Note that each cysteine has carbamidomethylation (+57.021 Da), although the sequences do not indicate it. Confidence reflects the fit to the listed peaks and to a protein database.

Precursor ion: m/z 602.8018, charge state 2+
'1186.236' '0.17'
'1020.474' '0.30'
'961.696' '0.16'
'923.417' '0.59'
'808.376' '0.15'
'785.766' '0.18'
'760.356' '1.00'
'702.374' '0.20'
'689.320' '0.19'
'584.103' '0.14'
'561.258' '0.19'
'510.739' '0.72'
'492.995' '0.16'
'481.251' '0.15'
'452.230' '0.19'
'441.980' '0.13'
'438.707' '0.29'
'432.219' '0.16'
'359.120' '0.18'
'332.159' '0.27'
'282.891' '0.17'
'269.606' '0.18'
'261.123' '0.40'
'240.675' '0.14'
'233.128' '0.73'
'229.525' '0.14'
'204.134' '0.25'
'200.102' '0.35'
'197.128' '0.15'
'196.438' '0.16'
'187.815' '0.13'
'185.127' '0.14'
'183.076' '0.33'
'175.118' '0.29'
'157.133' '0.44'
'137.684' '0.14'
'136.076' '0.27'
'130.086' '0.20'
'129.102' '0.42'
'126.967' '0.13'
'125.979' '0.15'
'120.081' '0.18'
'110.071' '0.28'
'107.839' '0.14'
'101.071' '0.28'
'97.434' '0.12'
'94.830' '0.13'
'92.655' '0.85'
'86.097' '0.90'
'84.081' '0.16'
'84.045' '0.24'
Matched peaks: 175.118 is y1+ | 432.219 is y4+ | 561.258 is y5+ | 689.320 is y6+ | 760.356 is y7+ | 923.417 is y8+ | 1020.474 is y9+ | 510.739 is y9++ | 185.127 is b2+ | 157.133 is a2+ | 332.159 is APY internal | 84.045 is E-H2O immonium | 86.097 is L/I immonium | 101.071 is Q immonium | 136.076 is Y immonium
Top candidate: LAPYAQEAGER - high
PTMs: none | Molecular formula: C52H81N15O18 | Calculated monoisotopic mass: 1203.5884 Da | Mass error: +0.5 ppm | Cleavages seen: 7 of 10 | From protein: Apolipoprotein Ea (A0A671Z2J6) | Protein positions: 85-95 | Species: Sparus aurata

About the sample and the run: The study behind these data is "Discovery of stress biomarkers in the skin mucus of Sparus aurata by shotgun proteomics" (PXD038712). The biological source of the sample is Sparus aurata. Conditions of this sample: material: skin mucus; treatment: hypoxia. Protease: trypsin. The instrument in this experiment was Q Exactive.